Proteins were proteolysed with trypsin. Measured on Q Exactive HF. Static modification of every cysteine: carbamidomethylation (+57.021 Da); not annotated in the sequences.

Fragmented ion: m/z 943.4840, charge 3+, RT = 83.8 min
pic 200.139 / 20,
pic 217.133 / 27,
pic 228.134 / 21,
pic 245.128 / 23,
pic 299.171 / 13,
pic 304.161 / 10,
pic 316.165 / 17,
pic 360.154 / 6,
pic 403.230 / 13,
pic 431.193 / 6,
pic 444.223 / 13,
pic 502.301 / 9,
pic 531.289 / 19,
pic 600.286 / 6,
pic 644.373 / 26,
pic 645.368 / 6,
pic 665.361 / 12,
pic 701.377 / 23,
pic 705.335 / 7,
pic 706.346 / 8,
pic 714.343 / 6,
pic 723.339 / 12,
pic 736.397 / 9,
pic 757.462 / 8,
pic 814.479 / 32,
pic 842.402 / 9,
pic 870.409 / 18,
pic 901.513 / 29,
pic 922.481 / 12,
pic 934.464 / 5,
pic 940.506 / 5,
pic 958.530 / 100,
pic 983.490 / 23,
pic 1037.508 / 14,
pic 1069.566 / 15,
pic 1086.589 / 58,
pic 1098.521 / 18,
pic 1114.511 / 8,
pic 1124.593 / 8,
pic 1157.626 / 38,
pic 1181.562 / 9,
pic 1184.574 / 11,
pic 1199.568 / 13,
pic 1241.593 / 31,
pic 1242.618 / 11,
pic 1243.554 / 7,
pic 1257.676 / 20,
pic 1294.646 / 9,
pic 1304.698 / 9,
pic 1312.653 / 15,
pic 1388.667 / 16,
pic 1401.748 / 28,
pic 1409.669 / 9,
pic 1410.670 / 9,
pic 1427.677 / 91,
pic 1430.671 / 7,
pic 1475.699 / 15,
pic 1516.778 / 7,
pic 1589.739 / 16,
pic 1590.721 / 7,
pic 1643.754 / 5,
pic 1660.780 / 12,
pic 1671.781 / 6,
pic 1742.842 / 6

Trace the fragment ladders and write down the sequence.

Precursor at m/z 943.4840 and 3+, hence neutral mass 2827.430 Da.

Beginning at water plus a proton (19.018), read the y ions from the C-terminus:
y2 304.161: +285.143 = possibly E + R, or V + W (order not shown)
y3 403.230: +99.069 = V
y4 531.289: +128.059 = Q
y5 644.373: +113.084 = L/I
y6 757.462: +113.089 = L/I
y7 814.479: +57.017 = G
y8 901.513: +87.034 = S
y9 958.530: +57.017 = G
y10 1086.589: +128.059 = Q
y11 1157.626: +71.037 = A
y12 1304.698: +147.072 = F
y13 1401.748: +97.050 = P
y14 1516.778: +115.030 = D
Remainder from the last y ion to MH+: 1311.66 = an open gap

b series | from N-terminus | start H+ (1.007):
b ion 723.339: +722.332 = an open gap
b ion 870.409: +147.070 = F
b ion 983.490: +113.081 = L/I
b ion 1098.521: +115.031 = D
b ion 1199.568: +101.047 = T
b ion 1312.653: +113.085 = L/I
b ion 1427.677: +115.024 = D
b ion 1742.842: +315.165 = an open gap

From these steps alone: [722.332 Da]FLDTLDPFAQGSGLLQV[285.143 Da]. Any L could be I.

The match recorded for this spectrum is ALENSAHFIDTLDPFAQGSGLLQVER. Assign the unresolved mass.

Gap 722.332 -> ALENSAH (722.335)
Gap 285.143 -> ER (285.144)
Whole peptide: calculated 2827.414 Da, measured 2827.430.

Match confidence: fairly high, 90%
Peak annotations: y2+ 304.161, y3+ 403.230, y4+ 531.289, y5+ 644.373, y6+ 757.462, y7+ 814.479, y8+ 901.513, y9+ 958.530, y10+ 1086.589, y11+ 1157.626, y12+ 1304.698, y13+ 1401.748, y13++ 701.377, y14+ 1516.778, b7+ 723.339, b8+ 870.409, b9+ 983.490, b10+ 1098.521, b11+ 1199.568, b11++ 600.286, b12+ 1312.653, b13+ 1427.677, b13++ 714.343, b16+ 1742.842, y10-NH3+ 1069.566, b7-H2O+ 705.335, b11-H2O+ 1181.562, b12-H2O+ 1294.646, b13-H2O+ 1409.669, int PF-CO 217.133, int PF 245.128, int PFA 316.165, int DPF 360.154, int DPFA 431.193, int PFAQ 444.223, b13-H2O+ isotope 1410.670
Likely also present: NLANSFGFDWAYNLQK, charge 2, m/z 944.45; its peaks: b2+ 228.134, b3+ 299.171, y4+ 502.301, y5+ 665.361, y6+ 736.397, y7+ 922.481, y8+ 1037.508, y9+ 1184.574, y10+ 1241.593, y11+ 1388.667, y12+ 1475.699, y13+ 1589.739, y14+ 1660.780